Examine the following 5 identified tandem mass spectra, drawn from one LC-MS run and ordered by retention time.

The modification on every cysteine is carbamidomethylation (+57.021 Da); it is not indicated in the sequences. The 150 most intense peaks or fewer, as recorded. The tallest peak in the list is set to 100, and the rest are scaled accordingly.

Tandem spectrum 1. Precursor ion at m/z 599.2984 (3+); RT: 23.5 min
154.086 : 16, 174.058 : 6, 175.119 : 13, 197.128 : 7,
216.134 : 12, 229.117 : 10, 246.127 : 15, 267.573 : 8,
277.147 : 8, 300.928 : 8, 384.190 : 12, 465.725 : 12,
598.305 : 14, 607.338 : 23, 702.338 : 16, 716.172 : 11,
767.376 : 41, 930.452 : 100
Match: VELRETSDVCSSASKK
Chance of being right: 0.90
Intensity explained: 63%
Cleavages seen: 4 of 15
Stretches of unproven order: V1-E2, L3-D8, S11-K16
Peak assignments:
607.338: y6
767.376: y7 +C
384.190: y7++
229.117: b2 +VE
930.452: b8
465.725: b8++
216.134: SK internal

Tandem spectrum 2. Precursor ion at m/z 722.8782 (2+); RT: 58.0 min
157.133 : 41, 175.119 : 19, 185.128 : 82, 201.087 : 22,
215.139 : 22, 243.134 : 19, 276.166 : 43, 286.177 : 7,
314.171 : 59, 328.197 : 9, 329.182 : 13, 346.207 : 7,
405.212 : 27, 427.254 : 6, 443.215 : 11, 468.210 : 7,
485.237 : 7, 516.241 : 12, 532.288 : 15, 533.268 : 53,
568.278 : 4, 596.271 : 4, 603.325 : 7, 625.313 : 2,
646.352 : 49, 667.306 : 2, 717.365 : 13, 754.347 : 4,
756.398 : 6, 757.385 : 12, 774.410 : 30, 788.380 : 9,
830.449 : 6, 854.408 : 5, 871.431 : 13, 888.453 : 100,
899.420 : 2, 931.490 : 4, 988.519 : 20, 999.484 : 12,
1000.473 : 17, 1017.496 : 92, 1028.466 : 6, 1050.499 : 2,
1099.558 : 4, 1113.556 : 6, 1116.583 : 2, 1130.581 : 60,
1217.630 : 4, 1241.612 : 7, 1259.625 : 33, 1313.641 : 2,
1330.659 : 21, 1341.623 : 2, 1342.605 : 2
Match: IAELENQLQETR selected as M+1
Chance of being right: 0.90
Intensity explained: 85%
Cleavages seen: 11 of 11
Stretches of unproven order: none
Peak assignments:
175.119: y1 +R
276.166: y2 +T
405.212: y3 +E
533.268: y4 +Q
646.352: y5 +L
774.410: y6 +Q
888.453: y7 +N
1017.496: y8 +E
1130.581: y9 +L
1259.625: y10 +E
1330.659: y11 +A
185.128: b2 +IA
314.171: b3 +E
427.254: b4 +L
516.241: y4-NH3
756.398: y6-H2O
757.385: y6-NH3
871.431: y7-NH3
999.484: y8-H2O
1000.473: y8-NH3
1113.556: y9-NH3
1241.612: y10-H2O
1313.641: y11-NH3
157.133: a2
286.177: a3
201.087: AE internal
215.139: EL-CO internal
243.134: EL internal
443.215: AELE internal
485.237: LENQ internal

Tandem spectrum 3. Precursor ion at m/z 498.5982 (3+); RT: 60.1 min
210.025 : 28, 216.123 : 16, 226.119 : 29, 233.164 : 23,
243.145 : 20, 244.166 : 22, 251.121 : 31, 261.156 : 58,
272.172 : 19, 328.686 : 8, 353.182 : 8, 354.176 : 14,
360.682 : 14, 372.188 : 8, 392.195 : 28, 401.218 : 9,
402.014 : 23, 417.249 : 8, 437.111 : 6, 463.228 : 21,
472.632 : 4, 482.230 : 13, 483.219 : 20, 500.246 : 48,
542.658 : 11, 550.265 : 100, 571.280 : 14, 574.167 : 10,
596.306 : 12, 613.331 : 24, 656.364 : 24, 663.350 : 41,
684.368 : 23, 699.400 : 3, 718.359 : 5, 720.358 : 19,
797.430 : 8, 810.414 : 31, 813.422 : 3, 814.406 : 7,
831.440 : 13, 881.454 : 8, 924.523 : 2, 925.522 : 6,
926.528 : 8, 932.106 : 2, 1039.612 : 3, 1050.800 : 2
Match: NKEQIAFISAMNK
Chance of being right: 0.99
Intensity explained: 57%
Cleavages seen: 9 of 12
Stretches of unproven order: N1-K2, S9-A10, N12-K13
Peak assignments:
261.156: y2 +NK
392.195: y3 +M
550.265: y5 +SA
663.350: y6 +I
810.414: y7 +F
881.454: y8 +A
243.145: b2 +NK
372.188: b3 +E
500.246: b4 +Q
613.331: b5 +I
684.368: b6 +A
831.440: b7 +F
226.119: b2-NH3
354.176: b3-H2O
483.219: b4-NH3
596.306: b5-NH3
813.422: b7-H2O
814.406: b7-NH3

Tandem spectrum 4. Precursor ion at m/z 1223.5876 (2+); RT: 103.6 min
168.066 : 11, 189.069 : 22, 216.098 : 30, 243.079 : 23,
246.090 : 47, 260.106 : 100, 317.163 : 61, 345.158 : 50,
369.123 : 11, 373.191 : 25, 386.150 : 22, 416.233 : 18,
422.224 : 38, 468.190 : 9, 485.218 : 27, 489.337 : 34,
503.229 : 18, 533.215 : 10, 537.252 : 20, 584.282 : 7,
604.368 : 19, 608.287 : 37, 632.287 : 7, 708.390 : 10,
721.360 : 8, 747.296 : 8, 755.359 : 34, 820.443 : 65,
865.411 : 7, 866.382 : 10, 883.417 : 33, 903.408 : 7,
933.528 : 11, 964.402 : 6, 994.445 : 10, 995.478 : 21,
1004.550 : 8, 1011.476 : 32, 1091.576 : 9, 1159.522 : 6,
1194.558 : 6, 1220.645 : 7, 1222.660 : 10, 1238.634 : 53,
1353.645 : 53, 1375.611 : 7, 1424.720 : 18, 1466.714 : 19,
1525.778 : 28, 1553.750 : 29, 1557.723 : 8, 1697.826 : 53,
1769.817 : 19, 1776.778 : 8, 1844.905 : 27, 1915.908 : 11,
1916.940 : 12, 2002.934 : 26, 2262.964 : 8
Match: GMGVVSAFGDTADFSAISEDTKLK
Chance of being right: 0.90
Intensity explained: 38%
Cleavages seen: 15 of 23
Stretches of unproven order: G1-M2, G9-D10, A12-F14, S18-E19, T21-K24
Peak assignments:
489.337: y4
604.368: y5 +D
820.443: y7 +SE
933.528: y8 +I
1004.550: y9 +A
1091.576: y10 +S
1424.720: y13 +ADF
1525.778: y14 +T
1697.826: y16 +GD
1844.905: y17 +F
1915.908: y18 +A
2002.934: y19 +S
189.069: b2 +GM
246.090: b3 +G
345.158: b4 +V
1220.645: y11-H2O
584.282: b7-H2O
903.408: b10-H2O
317.163: a4

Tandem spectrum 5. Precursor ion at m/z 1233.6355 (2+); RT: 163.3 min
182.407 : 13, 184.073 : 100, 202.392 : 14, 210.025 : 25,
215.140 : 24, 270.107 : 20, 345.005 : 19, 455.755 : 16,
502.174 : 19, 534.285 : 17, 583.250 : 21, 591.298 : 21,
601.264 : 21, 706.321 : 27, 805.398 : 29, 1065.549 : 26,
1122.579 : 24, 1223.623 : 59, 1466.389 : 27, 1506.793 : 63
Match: DATMSILDIGLLTGFIVDTDDLK
Chance of being right: 0.90
Intensity explained: 54%
Cleavages seen: 7 of 22
Stretches of unproven order: D1-I9, G10-L12, F15-I16, T19-K23
Peak assignments:
591.298: y5
706.321: y6 +D
805.398: y7 +V
1065.549: y9 +FI
1122.579: y10 +G
1223.623: y11 +T
1506.793: y14 +GLL
270.107: b3-H2O
601.264: b6-H2O
215.140: LT internal

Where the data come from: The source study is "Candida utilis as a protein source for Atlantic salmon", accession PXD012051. The sample was prepared from Salmo salar. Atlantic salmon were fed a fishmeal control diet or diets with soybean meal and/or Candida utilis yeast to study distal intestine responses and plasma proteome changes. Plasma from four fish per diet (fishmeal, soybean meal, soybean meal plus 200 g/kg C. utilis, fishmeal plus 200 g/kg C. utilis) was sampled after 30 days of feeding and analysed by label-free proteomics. The protein sample was treated with trypsin for digestion. Spectra were acquired on Q Exactive.